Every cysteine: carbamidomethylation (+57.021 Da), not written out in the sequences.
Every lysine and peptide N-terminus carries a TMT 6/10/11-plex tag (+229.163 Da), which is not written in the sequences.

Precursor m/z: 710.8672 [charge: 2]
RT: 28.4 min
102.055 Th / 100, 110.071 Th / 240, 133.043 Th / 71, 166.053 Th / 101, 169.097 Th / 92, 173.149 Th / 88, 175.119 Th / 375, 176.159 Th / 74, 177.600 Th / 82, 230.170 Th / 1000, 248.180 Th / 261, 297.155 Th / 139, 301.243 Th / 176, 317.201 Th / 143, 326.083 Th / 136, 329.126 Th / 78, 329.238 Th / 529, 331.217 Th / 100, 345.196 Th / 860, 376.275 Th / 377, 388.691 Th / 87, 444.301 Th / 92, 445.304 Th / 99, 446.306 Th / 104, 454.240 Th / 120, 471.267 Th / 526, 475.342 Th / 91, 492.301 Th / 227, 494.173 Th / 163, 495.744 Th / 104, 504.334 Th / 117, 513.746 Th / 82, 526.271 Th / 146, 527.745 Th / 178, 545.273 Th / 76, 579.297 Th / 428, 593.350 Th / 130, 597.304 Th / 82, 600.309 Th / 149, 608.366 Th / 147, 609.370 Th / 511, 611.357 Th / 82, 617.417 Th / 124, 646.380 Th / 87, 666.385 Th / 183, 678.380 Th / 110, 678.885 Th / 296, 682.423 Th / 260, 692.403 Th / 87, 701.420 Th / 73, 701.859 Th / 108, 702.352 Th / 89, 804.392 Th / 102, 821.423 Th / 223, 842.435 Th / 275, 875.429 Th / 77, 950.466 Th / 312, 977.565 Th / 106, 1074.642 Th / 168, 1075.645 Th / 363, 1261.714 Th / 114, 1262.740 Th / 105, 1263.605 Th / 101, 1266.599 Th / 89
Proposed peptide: SFDLEEPAQR (very high, 99%)
Elemental formula: C59[13C]4H98N15[15N]O21 | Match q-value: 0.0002 | Precursor neutral mass: 1419.720 Da
Interpreted peaks:
102.055 Th / 100 <Imm-E>, 110.071 Th / 240 <?>, 133.043 Th / 71 <?>, 166.053 Th / 101 <?>, 169.097 Th / 92 <?>, 173.149 Th / 88 <?>, 175.119 Th / 375 <y1+>, 176.159 Th / 74 <?>, 177.600 Th / 82 <?>, 230.170 Th / 1000 <whole tag>, 248.180 Th / 261 <?>, 297.155 Th / 139 <internal-PAQ>, 301.243 Th / 176 <?>, 317.201 Th / 143 <b1+>, 326.083 Th / 136 <?>, 329.126 Th / 78 <?>, 329.238 Th / 529 <?>, 331.217 Th / 100 <?>, 345.196 Th / 860 <?>, 376.275 Th / 377 <?>, 388.691 Th / 87 <?>, 444.301 Th / 92 <?>, 445.304 Th / 99 <?>, 446.306 Th / 104 <?>, 454.240 Th / 120 <y4-NH3+>, 471.267 Th / 526 <y4+>, 475.342 Th / 91 <?>, 492.301 Th / 227 <?>, 494.173 Th / 163 <?>, 495.744 Th / 104 <?>, 504.334 Th / 117 <?>, 513.746 Th / 82 <?>, 526.271 Th / 146 <?>, 527.745 Th / 178 <?>, 545.273 Th / 76 <?>, 579.297 Th / 428 <b3+>, 593.350 Th / 130 <?>, 597.304 Th / 82 <?>, 600.309 Th / 149 <y5+>, 608.366 Th / 147 <?>, 609.370 Th / 511 <?>, 611.357 Th / 82 <?>, 617.417 Th / 124 <?>, 646.380 Th / 87 <?>, 666.385 Th / 183 <?>, 678.380 Th / 110 <?>, 678.885 Th / 296 <?>, 682.423 Th / 260 <?>, 692.403 Th / 87 <?>, 701.420 Th / 73 <?>, 701.859 Th / 108 <precursor-H2O++>, 702.352 Th / 89 <precursor-NH3++>, 804.392 Th / 102 <?>, 821.423 Th / 223 <b5+>, 842.435 Th / 275 <y7+>, 875.429 Th / 77 <?>, 950.466 Th / 312 <b6+>, 977.565 Th / 106 <?>, 1074.642 Th / 168 <?>, 1075.645 Th / 363 <?>, 1261.714 Th / 114 <?>, 1262.740 Th / 105 <?>, 1263.605 Th / 101 <?>, 1266.599 Th / 89 <?>

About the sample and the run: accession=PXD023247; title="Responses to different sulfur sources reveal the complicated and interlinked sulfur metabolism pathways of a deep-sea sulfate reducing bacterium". The sample was taken from Oceanidesulfovibrio marinus. Experimental condition: run type: fraction series; strain: CS1; material: cells. Digestion was done with trypsin. The fragmentation method was HCD, and the measurements were made on Q Exactive Plus.